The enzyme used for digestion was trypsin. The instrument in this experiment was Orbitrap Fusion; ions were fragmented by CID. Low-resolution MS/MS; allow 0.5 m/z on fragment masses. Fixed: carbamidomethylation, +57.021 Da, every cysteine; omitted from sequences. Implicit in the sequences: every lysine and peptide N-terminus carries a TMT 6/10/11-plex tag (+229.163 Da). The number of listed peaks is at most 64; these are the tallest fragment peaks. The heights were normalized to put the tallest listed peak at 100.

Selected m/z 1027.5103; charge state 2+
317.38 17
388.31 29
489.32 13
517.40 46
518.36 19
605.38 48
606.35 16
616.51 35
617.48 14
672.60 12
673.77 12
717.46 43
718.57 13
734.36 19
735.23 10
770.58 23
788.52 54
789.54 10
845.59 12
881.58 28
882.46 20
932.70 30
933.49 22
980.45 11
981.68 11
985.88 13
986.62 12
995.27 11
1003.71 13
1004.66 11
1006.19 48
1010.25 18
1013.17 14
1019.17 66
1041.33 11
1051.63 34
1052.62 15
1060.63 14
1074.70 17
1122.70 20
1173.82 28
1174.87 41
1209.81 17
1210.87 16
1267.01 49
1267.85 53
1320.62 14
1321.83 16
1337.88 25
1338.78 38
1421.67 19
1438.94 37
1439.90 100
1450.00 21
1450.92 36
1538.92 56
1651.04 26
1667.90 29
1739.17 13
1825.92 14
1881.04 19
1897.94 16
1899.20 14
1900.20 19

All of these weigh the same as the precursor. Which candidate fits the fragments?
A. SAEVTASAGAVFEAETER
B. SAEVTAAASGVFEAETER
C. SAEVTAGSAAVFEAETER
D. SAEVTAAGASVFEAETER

Which one? C, SAEVTAGSAAVFEAETER. Matched b and y ions per candidate: 19 for A, 17 for B, 23 for C and 17 for D.

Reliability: 99%
Peak labels:
b6 788.52
y12 1267.01
y5 605.38
b3 517.40
b5 717.46
y14 1438.94
b4 616.51
y9 1051.63
b8 932.70
b2 388.31
y7 881.58
b11 1173.82
y13 1337.88
b6-H2O 770.58
b13 1450.00
y10 1122.70
y7 M+1 882.46
y6 734.36
b3 M+1 518.36
y11 1209.81
b1 317.38
b10 1074.70
y5 M+1 606.35
y11 M+1 1210.87
y9 M+1 1052.62
b4 M+1 617.48
b12 or y13-NH3 1320.62
b9 1003.71
b5 M+1 718.57
a3 489.32
b7 845.59
y8 980.45
y6 M+1 735.23
b6 M+1 789.54